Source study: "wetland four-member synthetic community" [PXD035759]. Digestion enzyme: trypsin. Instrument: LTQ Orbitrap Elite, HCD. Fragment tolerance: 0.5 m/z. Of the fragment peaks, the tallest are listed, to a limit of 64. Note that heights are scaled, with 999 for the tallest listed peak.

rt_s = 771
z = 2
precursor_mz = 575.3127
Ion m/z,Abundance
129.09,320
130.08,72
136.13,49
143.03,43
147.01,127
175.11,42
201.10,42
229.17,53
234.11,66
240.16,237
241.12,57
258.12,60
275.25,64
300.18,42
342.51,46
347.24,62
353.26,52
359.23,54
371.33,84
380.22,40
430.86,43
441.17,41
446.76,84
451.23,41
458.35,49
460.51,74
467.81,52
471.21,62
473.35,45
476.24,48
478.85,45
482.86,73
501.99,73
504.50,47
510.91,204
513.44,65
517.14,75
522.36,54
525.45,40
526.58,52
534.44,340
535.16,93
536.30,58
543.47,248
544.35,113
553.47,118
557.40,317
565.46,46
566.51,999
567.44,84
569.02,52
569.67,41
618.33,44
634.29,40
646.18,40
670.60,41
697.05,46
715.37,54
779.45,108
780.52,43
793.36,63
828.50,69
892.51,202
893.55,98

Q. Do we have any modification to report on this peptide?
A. Yes. Present: oxidation on M6.

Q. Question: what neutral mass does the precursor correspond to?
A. By the relation M = (m/z − 1.00728) × 2, M is 1148.611 Da.

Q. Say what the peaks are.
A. 147.01 (y(1)), 275.25 (y(2)), 535.16 (y(4)), 779.45 (y(6)), 892.51 (y(7)), 446.76 (y(7)^2+), 510.91 (y(8)^2+), 371.33 (b(3)), 129.09 (y(1)-H2O), 240.16 (b(2)-H2O), 353.26 (b(3)-H2O), 566.51 (prec-H2O^2+), 780.52 (y(6) iso1), 893.55 (y(7) iso1)

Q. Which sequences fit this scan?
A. EKIEDM[+15.9949]IKK
Estimated confidence: 98%
Other candidates: none